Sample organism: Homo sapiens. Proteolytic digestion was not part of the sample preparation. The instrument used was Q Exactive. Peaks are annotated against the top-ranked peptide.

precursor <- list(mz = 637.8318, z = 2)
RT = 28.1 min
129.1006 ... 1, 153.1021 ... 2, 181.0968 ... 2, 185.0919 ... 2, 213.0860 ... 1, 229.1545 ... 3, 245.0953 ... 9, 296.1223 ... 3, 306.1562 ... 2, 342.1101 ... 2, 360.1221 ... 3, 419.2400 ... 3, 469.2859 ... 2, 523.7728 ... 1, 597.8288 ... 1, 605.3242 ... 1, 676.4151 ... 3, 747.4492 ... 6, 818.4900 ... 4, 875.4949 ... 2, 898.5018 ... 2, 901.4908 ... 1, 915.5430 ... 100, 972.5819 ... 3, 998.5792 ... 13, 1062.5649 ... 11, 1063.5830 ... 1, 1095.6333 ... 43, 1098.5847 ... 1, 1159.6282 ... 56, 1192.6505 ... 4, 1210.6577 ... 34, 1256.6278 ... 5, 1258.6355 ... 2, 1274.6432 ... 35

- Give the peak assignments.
  185.09,a2
213.09,b2
229.15,y2
245.10,PM[Oxidation] internal
296.12,b3-CH4SO
342.11,b3-H2O
360.12,b3
676.42,y5
747.45,y6
818.49,y7
898.50,y8-NH3
915.54,y8
998.58,y9-CH4SO
1062.56,y9
1095.63,y10-CH4SO
1159.63,y10

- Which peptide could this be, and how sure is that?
  DPM[Oxidation]PAAKRYPL 99%

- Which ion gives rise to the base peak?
  m/z 915.5430 is assigned as y8, that is, the last 8 residues (PAAKRYPL), charge 1+.

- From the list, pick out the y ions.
  y2, y5, y6, y7, y8, y9 and y10.

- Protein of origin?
  von Willebrand factor A domain-containing protein 5B1 (VWA5B1, Q5TIE3), residues 677 to 687.

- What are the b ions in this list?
  b2 and b3.